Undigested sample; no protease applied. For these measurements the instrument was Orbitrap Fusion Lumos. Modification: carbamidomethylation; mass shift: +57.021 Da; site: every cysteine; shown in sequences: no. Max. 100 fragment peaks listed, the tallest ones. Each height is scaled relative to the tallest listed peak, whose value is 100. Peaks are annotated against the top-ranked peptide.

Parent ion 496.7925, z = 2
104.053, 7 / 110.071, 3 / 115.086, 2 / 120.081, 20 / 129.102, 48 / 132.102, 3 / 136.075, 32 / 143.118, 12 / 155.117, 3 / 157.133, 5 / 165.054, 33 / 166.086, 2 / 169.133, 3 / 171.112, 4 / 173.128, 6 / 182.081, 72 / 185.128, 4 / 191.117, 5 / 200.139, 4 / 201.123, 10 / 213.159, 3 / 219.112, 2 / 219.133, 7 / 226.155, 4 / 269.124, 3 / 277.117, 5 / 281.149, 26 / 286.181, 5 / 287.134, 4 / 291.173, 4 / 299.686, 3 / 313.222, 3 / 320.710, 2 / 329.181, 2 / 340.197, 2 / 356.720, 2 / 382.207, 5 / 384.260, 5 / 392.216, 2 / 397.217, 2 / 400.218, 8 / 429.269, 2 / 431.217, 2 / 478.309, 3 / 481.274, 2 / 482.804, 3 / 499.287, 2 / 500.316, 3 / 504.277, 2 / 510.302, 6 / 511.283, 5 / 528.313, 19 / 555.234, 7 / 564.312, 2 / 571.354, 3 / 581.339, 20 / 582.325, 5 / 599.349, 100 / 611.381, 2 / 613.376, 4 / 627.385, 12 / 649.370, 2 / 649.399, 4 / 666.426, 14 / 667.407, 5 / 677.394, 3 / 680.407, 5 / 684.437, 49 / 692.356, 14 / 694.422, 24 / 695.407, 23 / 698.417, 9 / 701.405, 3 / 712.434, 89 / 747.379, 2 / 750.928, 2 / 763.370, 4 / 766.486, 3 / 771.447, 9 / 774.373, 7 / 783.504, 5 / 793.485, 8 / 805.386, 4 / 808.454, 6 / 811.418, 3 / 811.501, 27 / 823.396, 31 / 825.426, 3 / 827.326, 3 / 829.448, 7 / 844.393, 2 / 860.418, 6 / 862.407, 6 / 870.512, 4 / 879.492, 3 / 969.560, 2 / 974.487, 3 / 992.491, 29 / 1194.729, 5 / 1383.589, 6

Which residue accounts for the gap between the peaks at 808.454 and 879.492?
The step is 71.038; alanine (A) has residue mass 71.037 and matches it.

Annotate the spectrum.
182.081 y1 | 281.149 y2 | 808.454 y7 | 879.492 y8 | 185.128 b2 | 313.222 b3 | 384.260 b4 | 599.349 b6 | 712.434 b7 | 356.720 b7 2+ | 811.501 b8 | 481.274 b5-NH3 | 581.339 b6-H2O | 582.325 b6-NH3 | 291.173 b6-H2O 2+ | 694.422 b7-H2O | 695.407 b7-NH3 | 793.485 b8-H2O | 157.133 a2 | 571.354 a6 | 684.437 a7 | 783.504 a8 | 200.139 int AK | 213.159 int LV | 269.124 int ANT-H2O | 287.134 int ANT | 329.181 int NTL | 400.218 int ANTL | 136.075 imm Y

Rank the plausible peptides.
- LAKANTLVY [99%]

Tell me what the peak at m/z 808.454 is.
The m/z 808.454 peak is y7, meaning the last 7 residues (KANTLVY), charge 1+.